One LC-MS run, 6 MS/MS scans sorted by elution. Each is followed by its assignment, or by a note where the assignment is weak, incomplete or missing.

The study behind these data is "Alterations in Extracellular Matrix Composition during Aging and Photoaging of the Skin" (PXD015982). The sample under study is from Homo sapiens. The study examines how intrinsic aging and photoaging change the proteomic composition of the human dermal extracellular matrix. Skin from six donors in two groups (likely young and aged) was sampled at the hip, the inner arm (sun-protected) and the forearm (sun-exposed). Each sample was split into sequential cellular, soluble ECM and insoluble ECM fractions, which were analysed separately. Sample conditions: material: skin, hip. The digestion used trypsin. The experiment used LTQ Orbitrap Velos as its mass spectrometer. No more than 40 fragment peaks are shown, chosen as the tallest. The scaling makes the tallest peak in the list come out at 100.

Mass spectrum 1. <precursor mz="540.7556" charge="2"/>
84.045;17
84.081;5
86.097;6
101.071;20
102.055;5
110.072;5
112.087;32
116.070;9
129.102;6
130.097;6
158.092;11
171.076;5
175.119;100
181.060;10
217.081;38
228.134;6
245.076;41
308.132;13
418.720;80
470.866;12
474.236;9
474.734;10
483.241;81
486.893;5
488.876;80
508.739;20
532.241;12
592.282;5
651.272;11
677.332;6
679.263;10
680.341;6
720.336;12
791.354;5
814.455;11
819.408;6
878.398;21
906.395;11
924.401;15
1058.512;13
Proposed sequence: unidentified
Precursor neutral mass: 1079.497 Da

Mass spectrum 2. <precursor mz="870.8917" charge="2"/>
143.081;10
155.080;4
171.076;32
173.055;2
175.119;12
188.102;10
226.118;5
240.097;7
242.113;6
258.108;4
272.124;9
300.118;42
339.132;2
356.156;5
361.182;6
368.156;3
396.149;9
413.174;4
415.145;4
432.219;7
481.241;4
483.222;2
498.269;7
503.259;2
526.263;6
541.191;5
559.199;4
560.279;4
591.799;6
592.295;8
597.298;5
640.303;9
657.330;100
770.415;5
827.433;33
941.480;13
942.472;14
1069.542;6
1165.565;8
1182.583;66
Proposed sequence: DGSP[Oxidation]GEP[Oxidation]GANGLPGAAGER, probability 50% / anything else, probability 50%
Precursor neutral mass: 1739.769 Da
Labelled peaks: 143.081 is internal-AA; 155.080 is internal-PG; 171.076 is internal-P[Oxidation]G; 173.055 is b2; 175.119 is y1; 226.118 is internal-PGA; 240.097 is internal-GSP[Oxidation]-H2O; 242.113 is internal-P[Oxidation]GA; 258.108 is internal-GSP[Oxidation]; 300.118 is internal-P[Oxidation]GE; 356.156 is internal-P[Oxidation]GAN; 361.182 is y3; 413.174 is internal-P[Oxidation]GANG; 432.219 is y4; 483.222 is internal-PGAAGE; 503.259 is y5; 526.263 is y12-H2O^2; 541.191 is b6-H2O; 559.199 is b6; 560.279 is y6; 591.799 is y13^2; 592.295 is y13^2+i; 640.303 is y7-NH3; 657.330 is y7; 770.415 is y8; 827.433 is y9; 941.480 is y10; 1069.542 is y12; 1165.565 is y13-NH3; 1182.583 is y13

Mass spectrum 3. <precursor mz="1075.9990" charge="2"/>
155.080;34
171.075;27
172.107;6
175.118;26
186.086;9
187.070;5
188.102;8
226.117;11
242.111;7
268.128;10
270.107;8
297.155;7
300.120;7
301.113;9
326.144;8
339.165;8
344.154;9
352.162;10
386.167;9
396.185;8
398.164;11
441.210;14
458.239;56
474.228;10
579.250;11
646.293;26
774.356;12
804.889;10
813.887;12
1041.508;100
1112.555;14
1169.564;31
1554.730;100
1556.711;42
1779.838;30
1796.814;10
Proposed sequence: GDAGAPGAP[Oxidation]GSQGAPGLQGMPGER, probability 35% / anything else, probability 65%
Precursor neutral mass: 2149.983 Da
Labelled peaks: 155.080 is internal-PG; 171.075 is internal-P[Oxidation]G; 175.118 is y1; 186.086 is internal-QG; 187.070 is internal-DA; 226.117 is internal-GAP; 242.111 is internal-GAP[Oxidation]; 297.155 is internal-AGAP; 301.113 is b4; 339.165 is internal-PGAP[Oxidation]; 344.154 is y3-NH3; 386.167 is internal-P[Oxidation]GSQ; 396.185 is internal-PGAP[Oxidation]G; 441.210 is y4-NH3; 458.239 is y4; 579.250 is b8-H2O; 646.293 is y6; 774.356 is y7; 804.889 is y17-NH3^2; 1041.508 is y10; 1112.555 is y11; 1169.564 is y12; 1554.730 is y16; 1779.838 is y19

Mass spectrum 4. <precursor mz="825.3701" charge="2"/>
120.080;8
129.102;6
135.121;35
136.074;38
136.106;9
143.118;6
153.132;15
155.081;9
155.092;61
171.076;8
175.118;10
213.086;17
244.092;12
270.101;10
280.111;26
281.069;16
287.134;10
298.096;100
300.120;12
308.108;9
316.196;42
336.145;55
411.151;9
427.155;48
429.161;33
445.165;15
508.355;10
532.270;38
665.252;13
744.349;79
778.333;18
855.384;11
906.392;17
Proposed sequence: HC[Carbamidomethyl]FYGLQPDSEYK[Label:13C(6)], probability 99%
Matched intensity: 74% | Bond coverage: 8 of 12 | Protein: Collagen alpha-1(XIV) chain (COL14A1, Q05707) | Precursor neutral mass: 1648.726 Da
Labelled peaks: 120.080 is imm(F); 135.121 is y1-H2O; 136.074 is imm(Y); 136.106 is y1-NH3; 153.132 is y1; 213.086 is internal-PD; 270.101 is a2; 280.111 is internal-C[Carbamidomethyl]F-CO; 298.096 is b2; 300.120 is internal-PDS; 308.108 is internal-C[Carbamidomethyl]F; 316.196 is y2; 427.155 is b3-H2O; 429.161 is internal-PDSE; 445.165 is b3; 532.270 is y4; 665.252 is b5; 744.349 is y6; 778.333 is b6; 855.384 is y7-NH3; 906.392 is b7

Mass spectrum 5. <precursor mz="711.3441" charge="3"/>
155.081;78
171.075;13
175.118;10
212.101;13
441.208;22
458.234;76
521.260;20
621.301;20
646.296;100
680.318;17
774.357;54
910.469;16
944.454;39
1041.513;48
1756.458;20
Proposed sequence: GAAGPP[Oxidation]GPP[Oxidation]GAAGTPGLQGMPGER, probability 30% / anything else, probability 70%
Precursor neutral mass: 2131.010 Da
Labelled peaks: 155.081 is internal-GP; 171.075 is internal-P[Oxidation]G; 175.118 is y1; 441.208 is y4-NH3; 458.234 is y4; 521.260 is y10^2; 621.301 is b8; 646.296 is y6; 774.357 is y7; 944.454 is y9; 1041.513 is y10

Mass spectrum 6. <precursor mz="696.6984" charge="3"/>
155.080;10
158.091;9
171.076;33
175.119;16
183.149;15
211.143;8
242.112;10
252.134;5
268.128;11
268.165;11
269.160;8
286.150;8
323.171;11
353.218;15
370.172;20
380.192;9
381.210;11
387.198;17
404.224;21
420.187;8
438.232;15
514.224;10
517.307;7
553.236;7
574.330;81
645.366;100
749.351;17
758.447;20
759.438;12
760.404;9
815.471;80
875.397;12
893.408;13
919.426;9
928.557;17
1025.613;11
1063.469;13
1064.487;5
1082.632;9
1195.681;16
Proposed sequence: GSP[Oxidation]GAQGPPGAP[Oxidation]GPLGIAGITGAR, probability 35% / GSPGAQGPP[Oxidation]GAP[Oxidation]GPLGIAGITGAR, probability 5% / anything else, probability 60%
These differ only in where the modification sits.
Precursor neutral mass: 2087.073 Da
Labelled peaks, assuming the first: 155.080 is internal-GP; 158.091 is y1-NH3; 171.076 is internal-P[Oxidation]G; 175.119 is y1; 183.149 is internal-PL-CO; 211.143 is internal-PL; 242.112 is internal-P[Oxidation]GA; 252.134 is internal-GPP; 268.128 is internal-P[Oxidation]GP; 268.165 is internal-GPL; 286.150 is y3-NH3; 323.171 is internal-PPGA; 370.172 is internal-P[Oxidation]GAQ; 380.192 is internal-QGPP; 381.210 is internal-P[Oxidation]GPL; 387.198 is y4-NH3; 404.224 is y4; 438.232 is internal-P[Oxidation]GPLG; 514.224 is b6; 517.307 is y5; 553.236 is b7-H2O; 574.330 is y6; 645.366 is y7; 758.447 is y8; 815.471 is y9; 875.397 is b11-H2O; 893.408 is b11; 928.557 is y10; 1025.613 is y11; 1063.469 is b13; 1082.632 is y12; 1195.681 is y13